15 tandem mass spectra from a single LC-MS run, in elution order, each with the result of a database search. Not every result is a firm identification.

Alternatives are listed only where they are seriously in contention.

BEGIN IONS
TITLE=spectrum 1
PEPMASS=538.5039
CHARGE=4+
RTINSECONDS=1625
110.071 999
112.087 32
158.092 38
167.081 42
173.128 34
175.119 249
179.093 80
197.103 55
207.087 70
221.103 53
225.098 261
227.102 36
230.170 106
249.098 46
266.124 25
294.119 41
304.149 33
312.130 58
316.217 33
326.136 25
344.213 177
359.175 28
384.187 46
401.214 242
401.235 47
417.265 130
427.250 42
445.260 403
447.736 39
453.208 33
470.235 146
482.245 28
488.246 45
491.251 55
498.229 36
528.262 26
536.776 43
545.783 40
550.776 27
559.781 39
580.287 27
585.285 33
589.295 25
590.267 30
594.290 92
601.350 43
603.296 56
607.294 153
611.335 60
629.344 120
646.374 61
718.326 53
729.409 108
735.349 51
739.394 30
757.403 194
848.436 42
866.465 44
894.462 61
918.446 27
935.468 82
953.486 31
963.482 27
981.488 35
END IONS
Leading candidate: (+229.16)-NTPSQHSHSIQHS(+79.97)PER
Reliability: 99%
Cleavages seen: 10 of 15 | Residues the ladder does not order: P3-S4, I10-S13, P14-E15
Peak annotations:
ion	m/z
H immonium	110.071
R-17 immonium	112.087
y1-17	158.092
y1	175.119
internal HS-28	197.103
internal HS-18	207.087
internal HS	225.098
internal PE	227.102
cleaved tag	230.170
internal QH	266.124
internal SHS-18	294.119
y5-98^2+	304.149
internal SHS	312.130
a1	316.217
b1	344.213
y3-17	384.187
y3	401.214
a2	417.265
b2-18	427.250
b2	445.260
b6^2+	447.736
y4-98	470.235
b7-18^2+	482.245
b7^2+	491.251
b8-18^2+	550.776
b8^2+	559.781
y10-98^2+	580.287
b9-18^2+	594.290
a4	601.350
b9^2+	603.296
y5-98	607.294
b4-18	611.335
b4	629.344
a5	729.409
y6-98	735.349
b5-18	739.394
b5	757.403
y7-98	848.436
a6	866.465
b6	894.462
y8-98	935.468
b7-18	963.482
b7	981.488

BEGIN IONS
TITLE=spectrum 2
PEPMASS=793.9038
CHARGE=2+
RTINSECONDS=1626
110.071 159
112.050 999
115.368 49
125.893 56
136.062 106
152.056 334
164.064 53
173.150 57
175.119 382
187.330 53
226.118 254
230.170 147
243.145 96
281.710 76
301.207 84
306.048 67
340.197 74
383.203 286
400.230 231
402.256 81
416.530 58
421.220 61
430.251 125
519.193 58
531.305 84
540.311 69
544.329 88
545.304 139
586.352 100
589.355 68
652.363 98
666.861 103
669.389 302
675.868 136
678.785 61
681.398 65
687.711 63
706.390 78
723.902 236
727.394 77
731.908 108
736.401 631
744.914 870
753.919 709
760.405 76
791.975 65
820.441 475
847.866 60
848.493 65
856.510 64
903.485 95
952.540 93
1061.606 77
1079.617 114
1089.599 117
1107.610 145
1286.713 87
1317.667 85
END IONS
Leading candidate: (+229.16)-AERT(+79.97)PVSHPQR
Reliability: 99%
Cleavages seen: 6 of 10 | Residues the ladder does not order: P5-H8, P9-Q10
Peak annotations:
ion	m/z
H immonium	110.071
y1	175.119
cleaved tag	230.170
b1	301.207
y3-17	383.203
y3	400.230
a2	402.256
internal PVSH	421.220
b2	430.251
b8-98^2+	545.304
b3	586.352
b4-98	669.389
parent-98^2+	744.914
y7	820.441
y8-98	903.485
b7-98	952.540
b8-98	1089.599

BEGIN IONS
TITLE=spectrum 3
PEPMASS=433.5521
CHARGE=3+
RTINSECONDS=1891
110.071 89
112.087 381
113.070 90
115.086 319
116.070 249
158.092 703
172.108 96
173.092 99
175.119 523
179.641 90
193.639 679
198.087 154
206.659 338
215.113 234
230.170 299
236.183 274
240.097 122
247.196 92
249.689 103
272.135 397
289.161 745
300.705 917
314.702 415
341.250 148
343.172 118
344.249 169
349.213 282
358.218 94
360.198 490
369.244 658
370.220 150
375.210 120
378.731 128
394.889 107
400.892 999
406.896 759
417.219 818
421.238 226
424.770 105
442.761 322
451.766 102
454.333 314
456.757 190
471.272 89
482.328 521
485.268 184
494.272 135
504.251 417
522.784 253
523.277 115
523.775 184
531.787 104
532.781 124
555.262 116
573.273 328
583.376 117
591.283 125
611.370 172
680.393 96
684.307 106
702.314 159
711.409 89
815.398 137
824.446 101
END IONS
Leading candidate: (+229.16)-RLES(+79.97)SGAGGR
Reliability: 98%
Cleavages seen: 7 of 9 | Residues the ladder does not order: L2-E3
Peak annotations:
ion	m/z
R-17 immonium	112.087
y1-17	158.092
y1	175.119
b1^2+	193.639
y2-17	215.113
cleaved tag	230.170
y3-17	272.135
y3	289.161
b3^2+	314.702
y4-17	343.172
b4-98^2+	349.213
y4	360.198
parent-98^3+	400.892
y5	417.219
b6-98^2+	421.238
b7-98^2+	456.757
b2-17	482.328
b8-98^2+	485.268
y6	504.251
y7-98	573.273
b3-17	611.370
y8-98	702.314
y9-98	815.398

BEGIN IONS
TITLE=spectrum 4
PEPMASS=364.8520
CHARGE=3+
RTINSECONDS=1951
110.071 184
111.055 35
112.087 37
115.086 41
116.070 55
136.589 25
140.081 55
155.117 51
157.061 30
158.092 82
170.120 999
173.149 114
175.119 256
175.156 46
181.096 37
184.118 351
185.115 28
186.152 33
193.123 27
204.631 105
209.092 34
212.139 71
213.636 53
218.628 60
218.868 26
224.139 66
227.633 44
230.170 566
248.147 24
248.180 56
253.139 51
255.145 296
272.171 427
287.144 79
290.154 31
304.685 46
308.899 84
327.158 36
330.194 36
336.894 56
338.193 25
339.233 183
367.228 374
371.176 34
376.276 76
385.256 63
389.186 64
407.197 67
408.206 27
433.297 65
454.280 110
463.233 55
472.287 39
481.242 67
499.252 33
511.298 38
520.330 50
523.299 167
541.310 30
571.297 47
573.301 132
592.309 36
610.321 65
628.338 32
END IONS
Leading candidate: (+229.16)-HSS(+79.97)SLPR
Reliability: 60%
Also possible: (+229.16)-HS(+79.97)SSLPR [30%]; (+229.16)-HSSS(+79.97)LPR [5%]
The doubt is over which residue is modified.
Peak annotations, taking the likeliest candidate:
ion	m/z
H immonium	110.071
R-17 immonium	112.087
y2^2+	136.589
y1-17	158.092
y1	175.119
b1^2+	184.118
b2-18^2+	218.628
b2^2+	227.633
cleaved tag	230.170
y2-17	255.145
y2	272.171
a1	339.233
b1	367.228
y3	385.256
y4-18	454.280
y4	472.287
y5-98	541.310
y6-98	628.338

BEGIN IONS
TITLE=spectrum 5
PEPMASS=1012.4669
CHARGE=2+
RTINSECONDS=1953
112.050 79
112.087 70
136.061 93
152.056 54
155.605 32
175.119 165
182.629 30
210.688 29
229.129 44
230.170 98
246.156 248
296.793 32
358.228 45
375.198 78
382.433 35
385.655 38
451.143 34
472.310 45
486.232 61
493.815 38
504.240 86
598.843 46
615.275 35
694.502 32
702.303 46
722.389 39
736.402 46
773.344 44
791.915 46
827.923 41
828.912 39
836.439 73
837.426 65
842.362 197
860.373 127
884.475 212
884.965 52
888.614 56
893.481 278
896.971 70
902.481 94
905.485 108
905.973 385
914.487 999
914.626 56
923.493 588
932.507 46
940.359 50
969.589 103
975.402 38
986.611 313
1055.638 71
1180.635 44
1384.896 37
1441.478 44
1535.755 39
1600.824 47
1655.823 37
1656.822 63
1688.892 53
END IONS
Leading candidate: (+229.16)-QRK(+229.16)DS(+79.97)AS(+79.97)EEEAR
Reliability: 99%
Cleavages seen: 6 of 11 | Residues the ladder does not order: R2-D4, S5-E8
Peak annotations:
ion	m/z
R-17 immonium	112.087
y1	175.119
y2-17	229.129
cleaved tag	230.170
y2	246.156
b1	358.228
y3	375.198
y4-18	486.232
y4	504.240
y5-18	615.275
y6-98	702.303
y7-98	773.344
b4-17	969.589
b4	986.611
b5-98	1055.638

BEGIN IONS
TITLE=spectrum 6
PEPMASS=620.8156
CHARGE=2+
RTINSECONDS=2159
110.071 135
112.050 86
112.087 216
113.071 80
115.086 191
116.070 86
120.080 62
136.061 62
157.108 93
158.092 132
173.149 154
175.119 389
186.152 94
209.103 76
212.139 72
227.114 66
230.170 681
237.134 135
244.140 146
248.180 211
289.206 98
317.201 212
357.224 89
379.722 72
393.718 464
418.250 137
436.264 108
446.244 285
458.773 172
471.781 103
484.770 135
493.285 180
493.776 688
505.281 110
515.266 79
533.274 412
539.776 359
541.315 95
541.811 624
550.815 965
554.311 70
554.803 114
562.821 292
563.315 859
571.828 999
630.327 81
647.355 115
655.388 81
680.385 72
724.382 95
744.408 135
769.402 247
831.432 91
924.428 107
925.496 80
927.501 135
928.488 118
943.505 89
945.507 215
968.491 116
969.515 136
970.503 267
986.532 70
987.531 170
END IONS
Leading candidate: (+229.16)-SESPRLS(+79.97)R
Reliability: 99%
Cleavages seen: 6 of 7 | Residues the ladder does not order: L6-S7
Peak annotations:
ion	m/z
R-17 immonium	112.087
y1-18	157.108
y1-17	158.092
y1	175.119
cleaved tag	230.170
y2-98	244.140
a1	289.206
b1	317.201
y3-98	357.224
b5^2+	393.718
a2	418.250
b2	446.244
b7-98^2+	484.770
a3	505.281
b3-18	515.266
b3	533.274
parent-98^2+	571.828
b4	630.327
b5-17	769.402
y7	924.428

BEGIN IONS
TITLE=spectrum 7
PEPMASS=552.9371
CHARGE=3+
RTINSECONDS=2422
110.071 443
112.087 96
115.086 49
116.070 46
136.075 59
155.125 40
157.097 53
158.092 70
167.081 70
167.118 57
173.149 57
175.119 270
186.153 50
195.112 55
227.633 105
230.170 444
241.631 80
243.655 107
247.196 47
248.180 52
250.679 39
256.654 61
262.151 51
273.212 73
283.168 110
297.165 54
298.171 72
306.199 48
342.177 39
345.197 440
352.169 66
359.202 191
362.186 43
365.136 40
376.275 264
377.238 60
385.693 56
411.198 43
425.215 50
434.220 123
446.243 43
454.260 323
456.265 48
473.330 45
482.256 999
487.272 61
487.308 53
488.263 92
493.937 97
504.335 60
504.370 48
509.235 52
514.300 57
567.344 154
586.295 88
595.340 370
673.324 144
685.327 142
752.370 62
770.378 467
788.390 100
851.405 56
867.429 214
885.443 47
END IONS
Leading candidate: (+229.16)-DHLPPPSSAS(+79.97)PSR
Reliability: 65%
Also possible: (+229.16)-DHLPPPSS(+79.97)ASPSR [30%]
The doubt is over which residue is modified.
Peak annotations, taking the likeliest candidate:
ion	m/z
H immonium	110.071
R-17 immonium	112.087
y1-17	158.092
internal PP-28	167.118
y1	175.119
internal PP	195.112
cleaved tag	230.170
b2^2+	241.631
y2	262.151
b3^2+	298.171
y3-17	342.177
b1	345.197
y3	359.202
y8-98^2+	385.693
y9-98^2+	434.220
a2	454.260
b2	482.256
b7^2+	487.272
a3	567.344
y6-98	586.295
b3	595.340
y7-98	673.324
y8-98	770.378
y9-98	867.429

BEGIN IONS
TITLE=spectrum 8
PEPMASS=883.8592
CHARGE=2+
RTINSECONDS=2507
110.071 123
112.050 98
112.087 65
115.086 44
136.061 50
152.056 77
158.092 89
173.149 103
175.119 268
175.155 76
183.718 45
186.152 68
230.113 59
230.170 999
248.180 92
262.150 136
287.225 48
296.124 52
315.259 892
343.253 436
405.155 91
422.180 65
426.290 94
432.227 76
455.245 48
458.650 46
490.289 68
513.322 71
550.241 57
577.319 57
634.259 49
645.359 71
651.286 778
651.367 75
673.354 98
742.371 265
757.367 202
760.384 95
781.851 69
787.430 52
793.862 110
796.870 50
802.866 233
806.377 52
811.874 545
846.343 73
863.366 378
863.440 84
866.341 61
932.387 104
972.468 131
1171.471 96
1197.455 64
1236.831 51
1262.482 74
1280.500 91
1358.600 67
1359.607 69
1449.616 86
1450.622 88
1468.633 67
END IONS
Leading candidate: (+229.16)-IM(+15.99)SC(+57.02)S(+79.97)PDTQC(+57.02)SR
Reliability: 99%
Cleavages seen: 9 of 11 | Residues the ladder does not order: C4-S5, P6-D7
Peak annotations:
ion	m/z
R-17 immonium	112.087
y1-17	158.092
y1	175.119
internal TQ	230.113
cleaved tag	230.170
y2	262.150
a1	315.259
b1	343.253
y3-17	405.155
y3	422.180
b2-64	426.290
b2	490.289
b3-64	513.322
y4	550.241
b3	577.319
y5-17	634.259
y5	651.286
b4-64	673.354
b5-98	806.377
y7-17	846.343
y7	863.366
y8-98	932.387

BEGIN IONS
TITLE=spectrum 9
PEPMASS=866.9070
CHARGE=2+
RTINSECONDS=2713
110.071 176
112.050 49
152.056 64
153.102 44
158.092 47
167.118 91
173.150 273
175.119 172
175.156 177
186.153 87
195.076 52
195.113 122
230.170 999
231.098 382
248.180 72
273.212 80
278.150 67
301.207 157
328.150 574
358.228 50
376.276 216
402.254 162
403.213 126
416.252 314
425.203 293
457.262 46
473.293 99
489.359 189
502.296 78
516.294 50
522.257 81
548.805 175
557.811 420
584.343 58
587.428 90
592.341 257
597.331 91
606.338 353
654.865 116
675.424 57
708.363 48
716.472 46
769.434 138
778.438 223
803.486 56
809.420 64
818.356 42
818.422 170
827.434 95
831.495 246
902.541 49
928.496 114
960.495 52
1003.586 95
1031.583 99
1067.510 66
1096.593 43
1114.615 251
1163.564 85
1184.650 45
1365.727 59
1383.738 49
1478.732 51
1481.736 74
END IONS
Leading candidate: (+229.16)-S(+79.97)ASAS(+79.97)HQADIK(+229.16)
Reliability: 45%
Also possible: (+229.16)-SAS(+79.97)AS(+79.97)HQADIK(+229.16) [40%]
The doubt is over which residue is modified.
Peak annotations, taking the likeliest candidate:
ion	m/z
H immonium	110.071
cleaved tag	230.170
y1	376.276
b3-98	457.262
y2	489.359
y4	675.424
y5	803.486

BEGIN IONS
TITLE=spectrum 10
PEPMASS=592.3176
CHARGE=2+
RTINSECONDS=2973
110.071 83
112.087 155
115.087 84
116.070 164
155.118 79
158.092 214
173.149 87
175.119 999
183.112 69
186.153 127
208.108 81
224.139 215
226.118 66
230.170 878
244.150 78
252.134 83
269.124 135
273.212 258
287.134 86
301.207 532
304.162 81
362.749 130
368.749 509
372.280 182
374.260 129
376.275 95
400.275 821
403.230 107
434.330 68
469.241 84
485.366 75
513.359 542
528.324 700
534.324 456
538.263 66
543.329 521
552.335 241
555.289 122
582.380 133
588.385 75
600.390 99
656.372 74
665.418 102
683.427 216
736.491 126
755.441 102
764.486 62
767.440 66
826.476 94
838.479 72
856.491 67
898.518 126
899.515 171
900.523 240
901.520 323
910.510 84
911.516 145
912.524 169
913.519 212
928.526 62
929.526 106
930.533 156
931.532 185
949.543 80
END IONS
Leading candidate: (+229.16)-AVIST(+79.97)VER
Reliability: 80%
Also possible: (+229.16)-AVIS(+79.97)TVER [15%]
The doubt is over which residue is modified.
Peak annotations, taking the likeliest candidate:
ion	m/z
R-17 immonium	112.087
y1-17	158.092
y1	175.119
cleaved tag	230.170
a1	273.212
y2-17	287.134
b1	301.207
y2	304.162
a2	372.280
b2	400.275
y3	403.230
a3	485.366
b3	513.359
parent-98^2+	543.329
b4-18	582.380
b4	600.390
b5-98	683.427

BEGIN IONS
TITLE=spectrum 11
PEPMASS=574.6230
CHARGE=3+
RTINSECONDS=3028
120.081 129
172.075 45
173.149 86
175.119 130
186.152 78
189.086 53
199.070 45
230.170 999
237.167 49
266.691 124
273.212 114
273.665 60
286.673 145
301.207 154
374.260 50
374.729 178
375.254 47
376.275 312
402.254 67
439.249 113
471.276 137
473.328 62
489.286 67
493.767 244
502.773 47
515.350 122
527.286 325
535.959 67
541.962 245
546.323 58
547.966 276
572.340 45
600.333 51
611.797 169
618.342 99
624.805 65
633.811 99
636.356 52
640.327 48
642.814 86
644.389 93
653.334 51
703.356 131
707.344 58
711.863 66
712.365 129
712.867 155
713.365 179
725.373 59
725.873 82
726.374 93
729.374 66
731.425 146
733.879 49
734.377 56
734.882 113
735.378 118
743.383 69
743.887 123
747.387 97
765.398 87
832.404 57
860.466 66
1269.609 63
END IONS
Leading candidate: (+229.16)-ATS(+79.97)FEESERK(+229.16)
Reliability: 75%
Also possible: (+229.16)-ATSFEES(+79.97)ERK(+229.16) [20%]
The doubt is over which residue is modified.
Peak annotations, taking the likeliest candidate:
ion	m/z
F immonium	120.081
cleaved tag	230.170
y2^2+	266.691
a1	273.212
b1	301.207
a2	374.260
y4^2+	374.729
y1	376.275
b2	402.254
y5^2+	439.249
b3-98	471.276
y2-17	515.350
parent-98^3+	541.962
b4-98	618.342
b9-98^2+	624.805
y3-17	644.389
y4-17	731.425
b5-98	747.387
y5-17	860.466

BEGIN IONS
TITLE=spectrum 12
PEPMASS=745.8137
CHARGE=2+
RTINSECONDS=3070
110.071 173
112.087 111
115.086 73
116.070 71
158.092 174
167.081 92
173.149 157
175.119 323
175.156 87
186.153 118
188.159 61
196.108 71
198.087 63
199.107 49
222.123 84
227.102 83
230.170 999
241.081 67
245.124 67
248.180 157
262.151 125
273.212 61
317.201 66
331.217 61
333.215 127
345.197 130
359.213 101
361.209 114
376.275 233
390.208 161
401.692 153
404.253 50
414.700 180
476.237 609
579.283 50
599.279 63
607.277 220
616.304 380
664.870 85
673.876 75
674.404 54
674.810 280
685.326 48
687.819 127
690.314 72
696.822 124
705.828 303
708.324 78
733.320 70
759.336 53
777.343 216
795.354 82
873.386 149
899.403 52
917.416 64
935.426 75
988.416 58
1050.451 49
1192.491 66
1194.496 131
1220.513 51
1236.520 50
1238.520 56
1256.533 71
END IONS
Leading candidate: (+229.16)-MDMTS(+79.97)PEQSR
Reliability: 99%
Cleavages seen: 8 of 9 | Residues the ladder does not order: P6-E7
Peak annotations:
ion	m/z
R-17 immonium	112.087
y1-17	158.092
y1	175.119
cleaved tag	230.170
y2-17	245.124
y2	262.151
a1	333.215
b1	361.209
y3	390.208
b2	476.237
a3	579.283
y5-17	599.279
b3	607.277
y5	616.304
y6-98	685.326
b4-18	690.314
parent-98^2+	696.822
b4	708.324
b5-98	777.343
y8-98	917.416

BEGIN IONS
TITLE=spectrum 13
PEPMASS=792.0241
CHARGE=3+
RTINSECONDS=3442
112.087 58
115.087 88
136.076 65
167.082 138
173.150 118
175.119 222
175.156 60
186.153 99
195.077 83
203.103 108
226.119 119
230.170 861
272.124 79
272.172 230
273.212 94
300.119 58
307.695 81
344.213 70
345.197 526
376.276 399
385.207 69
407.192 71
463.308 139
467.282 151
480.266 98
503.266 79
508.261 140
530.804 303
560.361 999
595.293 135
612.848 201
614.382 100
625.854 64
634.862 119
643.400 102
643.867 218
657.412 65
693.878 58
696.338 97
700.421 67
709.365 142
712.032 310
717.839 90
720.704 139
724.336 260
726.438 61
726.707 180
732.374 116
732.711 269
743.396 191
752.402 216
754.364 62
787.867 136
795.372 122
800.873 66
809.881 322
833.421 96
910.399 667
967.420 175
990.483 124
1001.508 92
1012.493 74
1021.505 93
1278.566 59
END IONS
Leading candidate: (+229.16)-DYSEADGLS(+79.97)ERTT(+79.97)PSK(+229.16)
Reliability: 70%
Also possible: (+229.16)-DYSEADGLSERT(+79.97)T(+79.97)PSK(+229.16) [20%]; (+229.16)-DYSEADGLS(+79.97)ERT(+79.97)TPSK(+229.16) [5%]
The doubt is over which residue is modified.
Peak annotations, taking the likeliest candidate:
ion	m/z
R-17 immonium	112.087
Y immonium	136.076
cleaved tag	230.170
y3-17^2+	272.172
b1	345.197
y1	376.276
y2	463.308
a2	480.266
b2	508.261
y3	560.361
b3	595.293
y4-98	643.400
a4	696.338
b11-98^2+	717.839
b4	724.336
b5	795.372
b6	910.399
b7	967.420
b10-98	1278.566

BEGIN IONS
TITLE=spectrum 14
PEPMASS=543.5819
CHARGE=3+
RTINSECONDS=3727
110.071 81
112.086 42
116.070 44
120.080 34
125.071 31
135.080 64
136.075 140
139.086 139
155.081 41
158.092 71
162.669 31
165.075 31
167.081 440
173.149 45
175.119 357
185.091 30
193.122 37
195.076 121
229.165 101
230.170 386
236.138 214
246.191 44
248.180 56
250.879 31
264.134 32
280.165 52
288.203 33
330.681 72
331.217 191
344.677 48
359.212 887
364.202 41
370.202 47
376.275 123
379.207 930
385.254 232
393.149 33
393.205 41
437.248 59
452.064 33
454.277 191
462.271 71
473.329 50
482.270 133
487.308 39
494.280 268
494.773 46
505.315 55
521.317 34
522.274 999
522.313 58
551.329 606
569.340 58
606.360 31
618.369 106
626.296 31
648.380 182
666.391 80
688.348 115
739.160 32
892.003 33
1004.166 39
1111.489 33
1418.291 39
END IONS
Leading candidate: (+229.16)-EYPS(+79.97)PPPS(+79.97)PLR
Reliability: 99%
Cleavages seen: 5 of 10 | Residues the ladder does not order: P3-S8
Peak annotations:
ion	m/z
R-17 immonium	112.086
Y immonium	136.075
y1-17	158.092
y1	175.119
cleaved tag	230.170
y2	288.203
a1	331.217
b1	359.212
y3	385.254
y4-98	454.277
a2	494.280
b2	522.274
y5-98	551.329
y6-98	648.380
b4-98	688.348

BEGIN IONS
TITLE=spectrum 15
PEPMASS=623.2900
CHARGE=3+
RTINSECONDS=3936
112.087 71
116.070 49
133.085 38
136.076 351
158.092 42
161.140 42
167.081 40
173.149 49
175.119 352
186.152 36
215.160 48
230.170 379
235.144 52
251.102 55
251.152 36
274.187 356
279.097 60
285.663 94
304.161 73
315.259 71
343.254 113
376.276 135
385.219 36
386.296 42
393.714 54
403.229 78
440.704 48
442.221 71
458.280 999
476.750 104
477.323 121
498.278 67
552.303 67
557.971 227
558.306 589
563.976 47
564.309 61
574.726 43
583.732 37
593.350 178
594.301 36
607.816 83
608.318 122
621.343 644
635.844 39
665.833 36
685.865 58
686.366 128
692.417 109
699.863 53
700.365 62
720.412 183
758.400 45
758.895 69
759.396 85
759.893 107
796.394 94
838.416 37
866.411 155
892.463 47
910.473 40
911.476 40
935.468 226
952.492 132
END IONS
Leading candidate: (+229.16)-LDYVPS(+79.97)S(+79.97)ASREVR
Reliability: 75%
Also possible: (+229.16)-LDYVPS(+79.97)SAS(+79.97)REVR [20%]
The doubt is over which residue is modified.
Peak annotations, taking the likeliest candidate:
ion	m/z
R-17 immonium	112.087
Y immonium	136.076
y1-17	158.092
y1	175.119
cleaved tag	230.170
internal DY-28	251.102
y2	274.187
internal DY	279.097
a1	315.259
b1	343.254
y3-18	385.219
y7-98^2+	393.714
y3	403.229
b2	458.280
y9^2+	574.726
a3	593.350
b3	621.343
a4	692.417
b4	720.412

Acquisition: The biological source of the sample is Homo sapiens. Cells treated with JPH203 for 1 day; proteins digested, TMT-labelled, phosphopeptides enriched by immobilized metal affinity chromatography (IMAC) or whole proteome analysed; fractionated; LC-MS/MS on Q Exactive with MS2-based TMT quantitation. The sample: strain: HuCCT1; material: biliary tract cancer cells; extract: IMAC phosphopeptide enrichment. Digestion of the proteins employed trypsin. Source instrument: Q Exactive.